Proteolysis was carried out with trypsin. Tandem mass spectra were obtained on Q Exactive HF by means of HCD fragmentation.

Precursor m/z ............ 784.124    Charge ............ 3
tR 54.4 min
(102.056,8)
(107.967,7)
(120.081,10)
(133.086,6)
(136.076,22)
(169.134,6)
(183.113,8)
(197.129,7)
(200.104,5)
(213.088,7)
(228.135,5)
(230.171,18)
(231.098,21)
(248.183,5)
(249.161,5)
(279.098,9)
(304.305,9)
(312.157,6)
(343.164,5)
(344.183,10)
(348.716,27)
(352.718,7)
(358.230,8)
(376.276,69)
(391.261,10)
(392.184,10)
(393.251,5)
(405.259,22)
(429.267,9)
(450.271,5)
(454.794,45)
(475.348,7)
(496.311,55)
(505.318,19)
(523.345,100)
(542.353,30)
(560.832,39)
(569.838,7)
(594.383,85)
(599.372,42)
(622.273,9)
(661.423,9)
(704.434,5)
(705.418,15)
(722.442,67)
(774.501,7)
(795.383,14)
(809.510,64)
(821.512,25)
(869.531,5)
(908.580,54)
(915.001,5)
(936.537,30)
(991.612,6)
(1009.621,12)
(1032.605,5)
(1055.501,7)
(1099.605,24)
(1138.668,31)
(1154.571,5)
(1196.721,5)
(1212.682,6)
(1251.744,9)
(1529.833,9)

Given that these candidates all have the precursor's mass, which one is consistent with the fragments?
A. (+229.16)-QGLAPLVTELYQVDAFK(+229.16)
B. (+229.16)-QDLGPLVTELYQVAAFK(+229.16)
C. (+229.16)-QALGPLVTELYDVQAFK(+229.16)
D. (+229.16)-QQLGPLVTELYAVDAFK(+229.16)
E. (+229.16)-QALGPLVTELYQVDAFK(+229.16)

Choice C, (+229.16)-QALGPLVTELYDVQAFK(+229.16). b and y ions matched: 13 for A, 4 for B, 18 for C, 5 for D and 15 for E.

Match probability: 99%
Annotation: y1 = 376.28, y2 = 523.35, y3 = 594.38, y4 = 722.44, y5 = 821.51, y6 = 936.54, y7 = 1099.61, y8 = 1212.68, b1 = 358.23, b2 = 429.27, b3 = 542.35, b4 = 599.37, b6 = 809.51, b7 = 908.58, b8 = 1009.62, b9 = 1138.67, b10 = 1251.74, b12 = 1529.83, y4-H2O = 704.43, y4-NH3 = 705.42, b8-H2O = 991.61, internal QA = 200.10, internal TE-H2O = 213.09, internal VQ = 228.14, internal TE = 231.10, internal YD = 279.10, internal DVQ = 343.16, internal TEL = 344.18, internal LYD = 392.18, imm(E) = 102.06, imm(F) = 120.08, imm(Y) = 136.08, whole tag = 230.17